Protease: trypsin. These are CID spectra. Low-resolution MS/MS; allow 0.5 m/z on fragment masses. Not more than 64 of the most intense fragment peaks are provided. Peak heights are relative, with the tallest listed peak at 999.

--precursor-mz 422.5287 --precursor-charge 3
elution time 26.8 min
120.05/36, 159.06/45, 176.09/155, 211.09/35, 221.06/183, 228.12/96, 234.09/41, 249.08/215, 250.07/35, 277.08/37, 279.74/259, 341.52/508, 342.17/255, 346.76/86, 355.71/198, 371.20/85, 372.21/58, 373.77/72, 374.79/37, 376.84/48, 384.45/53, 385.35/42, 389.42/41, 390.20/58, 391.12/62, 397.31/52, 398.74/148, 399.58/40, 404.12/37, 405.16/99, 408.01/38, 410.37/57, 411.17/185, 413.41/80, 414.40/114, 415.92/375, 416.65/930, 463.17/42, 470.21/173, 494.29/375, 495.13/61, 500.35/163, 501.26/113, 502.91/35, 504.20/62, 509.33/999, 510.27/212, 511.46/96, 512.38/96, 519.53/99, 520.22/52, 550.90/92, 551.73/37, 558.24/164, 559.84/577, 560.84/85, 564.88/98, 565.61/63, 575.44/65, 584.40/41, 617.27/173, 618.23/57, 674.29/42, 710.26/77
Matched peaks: 159.06: Imm-W | 221.06: a2 | 234.09: y2 | 249.08: b2 | 371.20: y3 | 391.12: b3-H2O | 398.74: b6^2 | 416.65: parent-H2O^3 | 470.21: y4 | 509.33: y8^2 | 559.84: y9^2
First choice: FTC[Carbamidomethyl]NSWVHSK, 99%
Elemental formula: C56H80N16O16S
Calculated mass: 1264.5659 Da
Precursor mass error: -1.3 ppm
Explained intensity: 38%
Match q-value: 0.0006
Order not shown by the fragments: C3-W6, S9-K10